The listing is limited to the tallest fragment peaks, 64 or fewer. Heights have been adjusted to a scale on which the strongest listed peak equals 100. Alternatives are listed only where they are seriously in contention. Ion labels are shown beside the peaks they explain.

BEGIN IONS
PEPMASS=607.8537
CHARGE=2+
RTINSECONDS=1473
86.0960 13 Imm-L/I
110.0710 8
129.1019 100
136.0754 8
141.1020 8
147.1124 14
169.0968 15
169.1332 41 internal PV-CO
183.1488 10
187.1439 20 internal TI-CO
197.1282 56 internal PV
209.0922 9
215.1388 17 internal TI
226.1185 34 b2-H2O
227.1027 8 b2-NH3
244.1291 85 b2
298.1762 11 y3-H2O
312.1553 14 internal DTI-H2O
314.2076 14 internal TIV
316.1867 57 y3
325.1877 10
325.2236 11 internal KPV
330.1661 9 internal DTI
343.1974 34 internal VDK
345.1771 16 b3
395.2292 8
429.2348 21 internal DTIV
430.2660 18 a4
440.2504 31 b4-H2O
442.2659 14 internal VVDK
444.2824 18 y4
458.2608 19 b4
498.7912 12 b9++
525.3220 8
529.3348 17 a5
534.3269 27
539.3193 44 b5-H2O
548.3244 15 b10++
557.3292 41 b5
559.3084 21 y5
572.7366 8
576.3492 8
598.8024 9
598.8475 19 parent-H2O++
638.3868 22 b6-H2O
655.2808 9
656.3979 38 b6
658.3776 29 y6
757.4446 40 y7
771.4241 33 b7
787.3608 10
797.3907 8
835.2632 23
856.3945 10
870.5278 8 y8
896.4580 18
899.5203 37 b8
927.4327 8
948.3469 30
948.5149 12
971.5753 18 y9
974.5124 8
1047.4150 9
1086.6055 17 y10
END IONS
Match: KDTIVVDKPVT (confidence 0.99)
Theoretical neutral mass: 1213.6918 Da
Explained intensity: 71%
Backbone bonds with an ion: 10 of 10
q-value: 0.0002
Species: Prevotella intermedia
Measured neutral mass: 1213.693 Da
Termini: one end was not made by the enzyme
Order not shown by the fragments: none

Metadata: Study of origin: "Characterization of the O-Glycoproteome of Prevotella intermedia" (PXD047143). The specimen is from Prevotella intermedia ATCC 25611 = DSM 20706. The peptides result from digestion with trypsin. MS/MS acquired on Orbitrap Fusion Lumos.